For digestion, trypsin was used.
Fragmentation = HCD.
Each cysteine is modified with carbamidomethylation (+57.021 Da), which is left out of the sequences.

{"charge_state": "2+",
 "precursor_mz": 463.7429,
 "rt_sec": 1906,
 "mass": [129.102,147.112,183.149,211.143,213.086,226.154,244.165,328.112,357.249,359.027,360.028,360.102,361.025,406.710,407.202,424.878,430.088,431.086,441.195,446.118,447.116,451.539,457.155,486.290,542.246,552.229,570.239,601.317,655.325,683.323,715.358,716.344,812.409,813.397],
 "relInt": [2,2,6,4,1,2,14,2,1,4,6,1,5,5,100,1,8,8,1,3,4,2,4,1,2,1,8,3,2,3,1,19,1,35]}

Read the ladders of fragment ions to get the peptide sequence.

Precursor (2+) at m/z 463.7429: neutral mass 925.471 Da.

From the C-terminus, the y series, with water plus one proton (19.018) as its origin:
y1 147.112: +128.094 = K
y2 244.165: +97.053 = P
y3 357.249: +113.084 = L/I
y4 486.290: +129.041 = tentatively E
y5 601.317: +115.027 = D
y6 716.344: +115.027 = D
y7 813.397: +97.053 = P
The last y ion falls 113.08 short of MH+, which corresponds to L/I

b series read N-terminus first; origin at a proton (1.007):
b2 211.143: +210.136 = tentatively L/I + P, order unknown
b4 441.195: +230.052 = tentatively D + D
b5 570.239: +129.044 = tentatively E
b6 683.323: +113.084 = L/I
Interval from the last b ion to the full peptide (MH+ less H2O): 225.14 = tentatively K + P, order unknown

Putting the steps together: LPDD[129.044 Da]LPK. This is not a full sequence. L stands for leucine or isoleucine, which have the same mass.

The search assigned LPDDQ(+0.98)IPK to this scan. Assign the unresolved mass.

Q(+0.98) weighs 129.043, for the gap of 129.044.
Its calculated mass is 925.476 Da, and the precursor gives 925.471.

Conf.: high
Fragment matches: y1-H2O 129.102, y1 147.112, a2 183.149, b2 211.143, internal-PD 213.086, y2-H2O 226.154, y2 244.165, internal-PDD 328.112, y3 357.249, internal-DDQ(+0.98) 360.102, y7++ 407.202, b4 441.195, internal-PDDQ(+0.98) 457.155, y4 486.290, a5 542.246, b5-H2O 552.229, b5 570.239, y5 601.317, a6 655.325, b6 683.323, y6 716.344, y7 813.397